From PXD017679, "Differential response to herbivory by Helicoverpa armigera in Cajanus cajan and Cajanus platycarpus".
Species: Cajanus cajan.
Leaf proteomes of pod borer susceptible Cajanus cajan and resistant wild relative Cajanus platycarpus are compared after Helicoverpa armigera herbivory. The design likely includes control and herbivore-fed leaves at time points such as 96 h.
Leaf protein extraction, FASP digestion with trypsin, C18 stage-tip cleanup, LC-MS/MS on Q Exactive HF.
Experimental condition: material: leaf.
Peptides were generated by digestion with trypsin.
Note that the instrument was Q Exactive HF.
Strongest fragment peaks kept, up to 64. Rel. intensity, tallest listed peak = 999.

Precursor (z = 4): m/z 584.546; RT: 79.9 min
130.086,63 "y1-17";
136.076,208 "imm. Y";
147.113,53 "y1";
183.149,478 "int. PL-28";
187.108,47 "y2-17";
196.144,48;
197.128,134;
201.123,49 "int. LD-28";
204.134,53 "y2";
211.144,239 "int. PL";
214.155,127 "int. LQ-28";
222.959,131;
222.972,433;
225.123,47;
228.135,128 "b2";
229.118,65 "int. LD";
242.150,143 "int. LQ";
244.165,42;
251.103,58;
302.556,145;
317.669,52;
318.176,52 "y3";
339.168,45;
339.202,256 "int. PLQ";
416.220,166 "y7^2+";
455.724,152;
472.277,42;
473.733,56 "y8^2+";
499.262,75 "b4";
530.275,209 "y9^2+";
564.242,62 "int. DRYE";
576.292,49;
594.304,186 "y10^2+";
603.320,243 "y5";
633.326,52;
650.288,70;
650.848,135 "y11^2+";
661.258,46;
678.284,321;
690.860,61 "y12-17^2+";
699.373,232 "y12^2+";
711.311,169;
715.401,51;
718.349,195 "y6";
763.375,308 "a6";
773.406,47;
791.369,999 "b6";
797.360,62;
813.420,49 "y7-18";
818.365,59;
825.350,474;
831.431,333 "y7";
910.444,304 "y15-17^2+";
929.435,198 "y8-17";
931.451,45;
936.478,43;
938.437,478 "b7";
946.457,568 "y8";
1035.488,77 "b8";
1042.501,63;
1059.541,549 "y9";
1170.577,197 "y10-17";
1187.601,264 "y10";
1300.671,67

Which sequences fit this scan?
INDRYEFPLQLDLDRENGK
Assignment confidence: firm

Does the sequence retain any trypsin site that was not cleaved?
2 skipped, after R4 and R15.

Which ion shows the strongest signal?
The ion b6 accounts for m/z 791.369: the first 6 residues (INDRYE), charge 1+.

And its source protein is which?
ubiquitinyl hydrolase 1 (KK1_010291, A0A151TVL2), residues 392 to 410.